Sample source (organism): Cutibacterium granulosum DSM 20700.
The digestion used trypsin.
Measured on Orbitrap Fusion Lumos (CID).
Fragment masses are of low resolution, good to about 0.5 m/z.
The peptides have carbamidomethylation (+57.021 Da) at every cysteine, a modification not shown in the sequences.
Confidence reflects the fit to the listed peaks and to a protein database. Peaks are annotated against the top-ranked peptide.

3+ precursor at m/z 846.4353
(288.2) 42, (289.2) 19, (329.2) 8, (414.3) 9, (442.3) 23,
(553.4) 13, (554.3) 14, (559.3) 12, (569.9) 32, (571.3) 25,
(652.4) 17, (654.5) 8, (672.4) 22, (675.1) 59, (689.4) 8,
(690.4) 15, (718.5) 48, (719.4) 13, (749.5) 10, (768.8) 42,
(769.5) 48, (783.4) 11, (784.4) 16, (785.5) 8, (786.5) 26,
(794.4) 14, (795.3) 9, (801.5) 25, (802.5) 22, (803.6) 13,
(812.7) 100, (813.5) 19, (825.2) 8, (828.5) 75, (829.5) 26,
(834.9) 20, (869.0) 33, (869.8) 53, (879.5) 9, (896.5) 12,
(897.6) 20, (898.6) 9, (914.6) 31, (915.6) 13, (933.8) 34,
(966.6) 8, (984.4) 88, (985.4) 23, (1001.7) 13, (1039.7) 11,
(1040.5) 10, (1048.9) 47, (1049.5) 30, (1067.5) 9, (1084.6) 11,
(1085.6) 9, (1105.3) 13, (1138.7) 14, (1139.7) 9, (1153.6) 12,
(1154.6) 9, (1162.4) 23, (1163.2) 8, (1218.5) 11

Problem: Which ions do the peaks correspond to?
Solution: {"y11": 1138.7, "y11^2": 569.9, "y13^2": 675.1, "y14^2": 718.5, "y15^2": 768.8, "y16^2": 812.7, "y17^2": 869.0, "y18^2": 933.8, "y19^2": 984.4, "y20^2": 1048.9, "y21^2": 1105.3, "y22^2": 1162.4, "b3": 329.2, "b4": 442.3, "b5": 571.3, "b6": 672.4, "b7": 801.5, "b8": 914.6, "b9": 1001.7, "b5-H2O": 553.4, "b5-NH3": 554.3, "b6-H2O": 654.5, "b7-H2O": 783.4, "b7-NH3": 784.4, "b8-H2O": 896.5, "b8-NH3": 897.6, "b10-H2O": 1084.6, "a4": 414.3, "b7-NH3 isotope": 785.5, "b8-NH3 isotope": 898.6, "b8 isotope": 915.6, "b10-H2O isotope": 1085.6, "y11 isotope": 1139.7}

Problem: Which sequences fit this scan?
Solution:
#1 LTNLETELSTSPLPESGQGIGHTR: 0.99

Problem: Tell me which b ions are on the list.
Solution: b3, b4, b5, b6, b7, b8 and b9.

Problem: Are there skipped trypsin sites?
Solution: None.

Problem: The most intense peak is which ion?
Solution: The signal at m/z 812.7 is annotated y16^2: the last 16 residues (STSPLPESGQGIGHTR), charge 2+.

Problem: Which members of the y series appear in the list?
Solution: y11, y13, y14, y15, y16, y17, y18, y19, y20, y21 and y22.